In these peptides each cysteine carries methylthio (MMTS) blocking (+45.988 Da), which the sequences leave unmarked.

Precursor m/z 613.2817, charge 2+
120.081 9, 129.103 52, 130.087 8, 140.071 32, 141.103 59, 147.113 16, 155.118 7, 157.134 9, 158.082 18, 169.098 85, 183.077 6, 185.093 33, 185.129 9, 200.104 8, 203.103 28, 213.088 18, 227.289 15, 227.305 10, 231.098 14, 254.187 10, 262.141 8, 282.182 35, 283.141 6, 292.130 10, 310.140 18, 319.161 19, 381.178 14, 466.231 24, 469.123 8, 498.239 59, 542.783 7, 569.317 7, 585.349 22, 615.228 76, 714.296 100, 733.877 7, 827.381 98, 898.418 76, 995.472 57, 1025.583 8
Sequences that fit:
- ETPAIVCFGDK (very strong, 99%)
PTMs: only the fixed ones; Cleavages seen: 9 of 10; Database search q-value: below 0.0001; Measured neutral mass: 1224.549 Da; Order not shown by the fragments: E1-T2
Annotated peaks:
120.081	immonium F
129.103	y1-H2O
130.087	y1-NH3
141.103	internal-PA-CO
147.113	y1
157.134	internal-AI-CO
169.098	internal-PA
185.129	internal-AI
203.103	a2
213.088	b2-H2O
231.098	b2
262.141	y2
282.182	internal-PAI
310.140	b3-H2O
319.161	y3
381.178	b4-H2O
466.231	y4
469.123	internal-CFGD
498.239	y9++
615.228	y5
714.296	y6
827.381	y7
898.418	y8
995.472	y9

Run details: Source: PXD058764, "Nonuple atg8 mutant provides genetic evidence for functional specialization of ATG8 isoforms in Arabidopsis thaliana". The sample comes from Arabidopsis thaliana. Recorded for this sample: strain: Col-0; material: seedlings, 7-day-old; extract: streptavidin pull-down of biotinylated proteins, on-bead trypsin digest. Digestion protease: trypsin. These are HCD spectra acquired on Orbitrap Exploris 480.